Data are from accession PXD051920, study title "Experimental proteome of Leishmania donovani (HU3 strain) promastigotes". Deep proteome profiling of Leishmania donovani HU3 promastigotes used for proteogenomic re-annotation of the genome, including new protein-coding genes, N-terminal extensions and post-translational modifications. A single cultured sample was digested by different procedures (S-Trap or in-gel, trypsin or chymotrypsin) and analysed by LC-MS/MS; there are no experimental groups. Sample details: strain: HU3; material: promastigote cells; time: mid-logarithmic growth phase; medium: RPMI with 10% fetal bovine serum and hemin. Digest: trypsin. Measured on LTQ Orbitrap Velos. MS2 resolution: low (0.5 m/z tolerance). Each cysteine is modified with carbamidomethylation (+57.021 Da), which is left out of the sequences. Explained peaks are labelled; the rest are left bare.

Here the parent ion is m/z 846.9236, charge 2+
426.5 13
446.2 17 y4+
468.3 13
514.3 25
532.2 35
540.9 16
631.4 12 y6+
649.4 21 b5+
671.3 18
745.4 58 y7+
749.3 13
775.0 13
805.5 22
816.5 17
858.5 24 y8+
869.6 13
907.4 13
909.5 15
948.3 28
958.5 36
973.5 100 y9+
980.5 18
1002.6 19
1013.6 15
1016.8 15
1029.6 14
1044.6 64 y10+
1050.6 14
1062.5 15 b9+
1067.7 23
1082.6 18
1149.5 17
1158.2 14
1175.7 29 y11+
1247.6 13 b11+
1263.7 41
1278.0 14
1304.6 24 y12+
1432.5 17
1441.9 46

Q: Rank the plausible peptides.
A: IFQEMADLNNALGEK
P(correct): 0.99

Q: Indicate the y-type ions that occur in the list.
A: y4, y6, y7, y8, y9, y10, y11 and y12.

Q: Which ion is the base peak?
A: That's y9+ at m/z 973.5, in other words the last 9 residues (DLNNALGEK), charge 1+.